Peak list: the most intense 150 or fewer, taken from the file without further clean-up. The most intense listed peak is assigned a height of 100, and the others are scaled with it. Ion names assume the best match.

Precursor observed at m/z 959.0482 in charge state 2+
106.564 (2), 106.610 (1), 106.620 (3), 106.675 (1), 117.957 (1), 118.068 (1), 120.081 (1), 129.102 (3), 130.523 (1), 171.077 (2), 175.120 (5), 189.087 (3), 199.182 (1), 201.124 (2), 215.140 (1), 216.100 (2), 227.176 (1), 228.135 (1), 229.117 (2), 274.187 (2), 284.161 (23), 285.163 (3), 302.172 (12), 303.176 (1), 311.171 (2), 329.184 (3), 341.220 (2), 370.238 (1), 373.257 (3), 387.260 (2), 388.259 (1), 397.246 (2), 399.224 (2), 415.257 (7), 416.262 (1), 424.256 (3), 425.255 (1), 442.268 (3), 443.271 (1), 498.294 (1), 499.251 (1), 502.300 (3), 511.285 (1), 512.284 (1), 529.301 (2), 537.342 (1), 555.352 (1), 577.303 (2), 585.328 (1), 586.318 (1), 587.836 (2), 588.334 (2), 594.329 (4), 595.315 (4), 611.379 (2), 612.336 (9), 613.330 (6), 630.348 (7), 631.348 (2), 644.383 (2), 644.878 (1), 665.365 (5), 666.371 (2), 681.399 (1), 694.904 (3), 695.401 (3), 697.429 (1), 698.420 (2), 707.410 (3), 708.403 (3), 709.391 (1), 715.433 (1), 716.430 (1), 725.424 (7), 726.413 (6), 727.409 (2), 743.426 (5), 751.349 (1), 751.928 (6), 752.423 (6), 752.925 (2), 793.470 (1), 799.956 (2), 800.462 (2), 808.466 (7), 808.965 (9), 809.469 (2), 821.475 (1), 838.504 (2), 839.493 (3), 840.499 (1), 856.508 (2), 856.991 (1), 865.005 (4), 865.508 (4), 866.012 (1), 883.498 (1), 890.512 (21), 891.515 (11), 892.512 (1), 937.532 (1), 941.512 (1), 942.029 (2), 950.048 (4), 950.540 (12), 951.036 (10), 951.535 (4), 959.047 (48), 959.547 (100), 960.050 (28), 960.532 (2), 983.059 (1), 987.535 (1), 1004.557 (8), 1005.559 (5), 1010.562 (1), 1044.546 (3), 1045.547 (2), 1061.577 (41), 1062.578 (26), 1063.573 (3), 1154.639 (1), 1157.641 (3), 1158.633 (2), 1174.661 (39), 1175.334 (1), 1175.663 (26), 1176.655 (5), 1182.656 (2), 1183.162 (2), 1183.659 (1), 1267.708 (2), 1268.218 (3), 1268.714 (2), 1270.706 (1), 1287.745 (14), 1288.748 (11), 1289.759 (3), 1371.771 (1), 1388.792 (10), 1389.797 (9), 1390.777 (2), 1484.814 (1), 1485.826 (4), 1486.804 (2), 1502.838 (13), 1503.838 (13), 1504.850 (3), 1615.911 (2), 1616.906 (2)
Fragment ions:
y1 +R: 175.12
y2 +V: 274.19
y3 +V: 373.26
y4 +E: 502.30
y5 +Y: 665.37
y7 +PK: 890.51
y8 +N: 1004.56
y9 +G: 1061.58
y10 +L: 1174.66
y10++: 587.84
y11 +I: 1287.75
y11++: 644.38
y12 +T: 1388.79
y12++: 694.90
y13 +N: 1502.84
y13++: 751.93
y14 +L: 1615.91
y14++: 808.47
y15++ +L: 865.01
b2 +ST: 189.09
b3 +L: 302.17
b4 +L: 415.26
b5 +N: 529.30
b6 +T: 630.35
b7 +I: 743.43
b8 +L: 856.51
b13++: 708.40
y8-NH3: 987.54
y9-NH3: 1044.55
y10-NH3: 1157.64
y11-NH3: 1270.71
y12-NH3: 1371.77
y13-H2O: 1484.81
y13-NH3: 1485.83
y14-NH3++: 799.96
b2-H2O: 171.08
b3-H2O: 284.16
b4-H2O: 397.25
b5-H2O: 511.29
b6-H2O: 612.34
b7-H2O: 725.42
b7-NH3: 726.41
b8-H2O: 838.50
b8-NH3: 839.49
b10-NH3: 1010.56
a4: 387.26
a7: 715.43
parent-H2O++: 950.05
parent-NH3++: 950.54
parent++: 959.05
LL-CO internal: 199.18
EV-CO internal: 201.12
TL internal: 215.14
NT internal: 216.10
LL internal: 227.18
LN internal: 228.14
EV internal: 229.12
LNT-H2O internal: 311.17
LNT internal: 329.18
LLN internal: 341.22
TLLN internal: 442.27
b3-H2O M+1: 285.16
b3 M+1: 303.18
b4 M+1: 416.26
TLLN internal M+1: 443.27
y10++ M+1: 588.33
b6 M+1: 631.35
y11++ M+1: 644.88
y5 M+1: 666.37
y12++ M+1: 695.40
a7 M+1: 716.43
y13++ M+1: 752.42
y13++ M+2: 752.93
y14-NH3++ M+1: 800.46
y14++ M+1: 808.97
y14++ M+2: 809.47
b8-NH3 M+1: 840.50
y15++ M+1: 865.51
y15++ M+2: 866.01
y7 M+1: 891.52
y7 M+2: 892.51
parent-NH3++ M+1: 951.04
parent-NH3++ M+2: 951.54
parent++ M+1: 959.55
parent++ M+2: 960.05
y8 M+1: 1005.56
y9-NH3 M+1: 1045.55
y9 M+1: 1062.58
y9 M+2: 1063.57
y10 M+1: 1175.66
y11 M+1: 1288.75
y11 M+2: 1289.76
y12 M+1: 1389.80
y13 M+1: 1503.84
y13 M+2: 1504.85
y14 M+1: 1616.91
Hits:
1. STLLNTILGNPKYEVVR	almost certain
Modified residues: none; Molecular formula: C86H145N23O26; Explained intensity: 88%; Cleavages seen: 14 of 16; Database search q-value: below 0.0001; Protein's organism: Methanococcus maripaludis; Order taken from the database: S1-T2, P11-K12

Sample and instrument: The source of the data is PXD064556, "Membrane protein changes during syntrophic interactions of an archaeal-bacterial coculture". Organisms in this study: Nitratidesulfovibrio vulgaris str. Hildenborough and Methanococcus maripaludis S2. Sample conditions: treatment: monoculture; material: whole cells; medium: CCMA medium, anaerobic, 37 °C; time: stationary phase. Cleavage enzyme: trypsin. Mass spectrometer: Orbitrap Exploris 480. Fragmentation method: HCD.